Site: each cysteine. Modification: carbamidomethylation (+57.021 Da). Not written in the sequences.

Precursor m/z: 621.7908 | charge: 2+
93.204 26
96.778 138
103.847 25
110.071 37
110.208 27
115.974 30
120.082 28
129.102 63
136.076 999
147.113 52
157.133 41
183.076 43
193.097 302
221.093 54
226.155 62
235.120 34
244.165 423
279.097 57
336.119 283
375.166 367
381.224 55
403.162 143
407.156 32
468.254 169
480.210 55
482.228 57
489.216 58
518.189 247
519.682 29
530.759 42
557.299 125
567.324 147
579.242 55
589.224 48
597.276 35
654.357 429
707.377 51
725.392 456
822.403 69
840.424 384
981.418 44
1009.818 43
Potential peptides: {"(-17.03)-QAGYDASVSHPK": 0.99}
Modifications: cyclisation to pyroglutamate on the N-terminus
Monoisotopic mass: 1241.5677 Da
Precursor mass error: -0.5 ppm
Intensity explained: 86%
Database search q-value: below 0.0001
Taxon: Escherichia coli
Observed mass: 1241.567 Da
Residues the ladder does not order: Q1-A2, G3-Y4
Annotation:
110.07	imm(H)
129.10	y1-H2O+
136.08	imm(Y)
147.11	y1+
183.08	b2+
193.10	int GY-CO
221.09	int GY
226.16	y2-H2O+
235.12	int HP
244.17	y2+
279.10	int YD
336.12	int GYD
375.17	a4+
381.22	y3+
403.16	b4+
407.16	int AGYD
468.25	y4+
518.19	b5+
530.76	y10++
567.32	y5+
589.22	b6+
654.36	y6+
707.38	y7-H2O+
725.39	y7+
822.40	y8-H2O+
840.42	y8+

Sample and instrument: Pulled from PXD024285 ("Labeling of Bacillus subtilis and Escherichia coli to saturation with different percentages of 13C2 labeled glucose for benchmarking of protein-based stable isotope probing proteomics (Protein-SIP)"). Organisms in this study: Escherichia coli and Bacillus subtilis subsp. subtilis 6051-HGW. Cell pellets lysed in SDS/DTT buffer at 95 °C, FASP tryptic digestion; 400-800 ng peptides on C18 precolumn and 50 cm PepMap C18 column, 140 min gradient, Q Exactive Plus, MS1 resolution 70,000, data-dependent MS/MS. Sample conditions: strain: K12; material: cells; medium: M9 minimal medium with glucose; treatment: glucose-2-13C labeling; dose: 0% 13C2 glucose (natural abundance). Enzymatic digestion was performed using trypsin. The mass spectrometer used was Q Exactive Plus, with HCD as the fragmentation method.